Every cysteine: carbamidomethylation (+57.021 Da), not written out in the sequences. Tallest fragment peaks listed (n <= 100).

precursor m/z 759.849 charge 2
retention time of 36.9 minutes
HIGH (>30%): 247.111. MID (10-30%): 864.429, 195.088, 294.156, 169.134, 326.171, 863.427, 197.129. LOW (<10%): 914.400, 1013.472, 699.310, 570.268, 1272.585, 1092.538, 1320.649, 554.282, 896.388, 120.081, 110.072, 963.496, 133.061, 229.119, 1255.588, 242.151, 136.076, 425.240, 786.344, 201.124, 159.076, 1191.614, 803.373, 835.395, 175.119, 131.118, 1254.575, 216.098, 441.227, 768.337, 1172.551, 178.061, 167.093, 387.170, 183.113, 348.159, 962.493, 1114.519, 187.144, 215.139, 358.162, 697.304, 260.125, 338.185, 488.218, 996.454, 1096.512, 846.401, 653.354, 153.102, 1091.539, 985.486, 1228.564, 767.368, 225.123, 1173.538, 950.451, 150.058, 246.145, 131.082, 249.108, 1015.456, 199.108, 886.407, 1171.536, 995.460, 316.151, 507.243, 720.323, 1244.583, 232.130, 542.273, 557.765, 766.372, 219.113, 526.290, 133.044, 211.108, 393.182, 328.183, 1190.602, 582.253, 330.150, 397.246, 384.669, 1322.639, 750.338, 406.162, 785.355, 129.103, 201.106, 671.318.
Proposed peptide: GHVFEESQVTGTPM [almost certain]
Calculated monoisotopic mass: 1517.6820 Da
Matched intensity: 55%
Peptide ends: one end was not made by the enzyme
Residues the ladder does not order: G1-H2
Fragment matches: 150.058 -> y_1; 247.111 -> y_2; 348.159 -> y_3; 195.088 -> b_2; 294.156 -> b_3; 441.227 -> b_4; 570.268 -> b_5; 699.310 -> b_6; 786.344 -> b_7; 914.400 -> b_8; 1013.472 -> b_9; 507.243 -> b_9^2; 1114.519 -> b_10; 557.765 -> b_10^2; 1171.536 -> b_11; 1272.585 -> b_12; 330.150 -> y_3-18; 387.170 -> y_4-18; 488.218 -> y_5-18; 768.337 -> b_7-18; 384.669 -> b_7-18^2; 896.388 -> b_8-18; 995.460 -> b_9-18; 1096.512 -> b_10-18; 1254.575 -> b_12-18; 167.093 -> a_2; 542.273 -> a_5; 671.318 -> a_6; 886.407 -> a_8; 131.082 -> internal TG-28; 159.076 -> internal TG; 183.113 -> internal VT-18; 199.108 -> internal TP; 201.124 -> internal VT; 216.098 -> internal SQ; 260.125 -> internal TGT; 406.162 -> internal FEE; 110.072 -> H immonium; 120.081 -> F immonium; 1255.588 -> b_12-18 13C

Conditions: The proteins underwent trypsin digestion. Fragmentation | HCD.